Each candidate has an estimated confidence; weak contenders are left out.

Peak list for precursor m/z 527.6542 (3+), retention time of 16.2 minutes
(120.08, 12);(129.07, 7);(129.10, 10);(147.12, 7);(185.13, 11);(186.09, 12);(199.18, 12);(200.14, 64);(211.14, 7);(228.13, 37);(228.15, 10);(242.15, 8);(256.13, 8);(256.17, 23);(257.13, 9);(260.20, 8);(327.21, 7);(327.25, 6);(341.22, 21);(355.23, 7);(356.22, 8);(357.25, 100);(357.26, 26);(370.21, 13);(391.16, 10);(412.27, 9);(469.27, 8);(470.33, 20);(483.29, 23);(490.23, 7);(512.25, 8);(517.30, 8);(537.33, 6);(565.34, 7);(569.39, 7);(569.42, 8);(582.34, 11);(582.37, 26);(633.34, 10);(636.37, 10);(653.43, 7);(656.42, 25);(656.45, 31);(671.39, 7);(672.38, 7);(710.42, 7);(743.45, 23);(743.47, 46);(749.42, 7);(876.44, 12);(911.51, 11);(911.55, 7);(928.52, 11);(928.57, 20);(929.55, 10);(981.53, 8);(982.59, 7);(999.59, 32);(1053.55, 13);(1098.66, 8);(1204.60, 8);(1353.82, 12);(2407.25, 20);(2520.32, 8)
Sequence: NIIAAVAGQSSVIPIK
Match probability: 0.99
Alternatives: none in contention
Bond coverage: 11 of 15
Precursor neutral mass: 1579.941 Da
Residues the ladder does not order: N1-I2, A7-G8, I15-K16
Peak annotations: 129.10 [y(1)-H2O] | 185.13 [internal-IA] | 186.09 [internal-GQ] | 200.14 [a(2)] | 211.14 [internal-IP] | 228.13 [b(2)] | 242.15 [internal-AAV] | 256.17 [internal-IAA] | 260.20 [y(2)] | 341.22 [b(3)] | 355.23 [internal-IAAV] | 357.25 [y(3)] | 470.33 [y(4)] | 483.29 [b(5)] | 565.34 [b(6)-NH3] | 569.39 [y(5)] | 582.37 [b(6)] | 636.37 [b(7)-NH3] | 656.42 [y(6)] | 710.42 [b(8)] | 743.47 [y(7)] | 911.51 [y(9)-NH3] | 999.59 [y(10)] | 1098.66 [y(11)] | 1353.82 [y(14)]

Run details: Material from Strongyloides stercoralis was analysed. Conditions of this sample: material: infective third-stage larvae (iL3); time: 3 days agar plate culture; extract: RapiGest SF in TEAB lysate, tryptic digest. The digest was prepared with trypsin. MS instrument: TripleTOF 5600.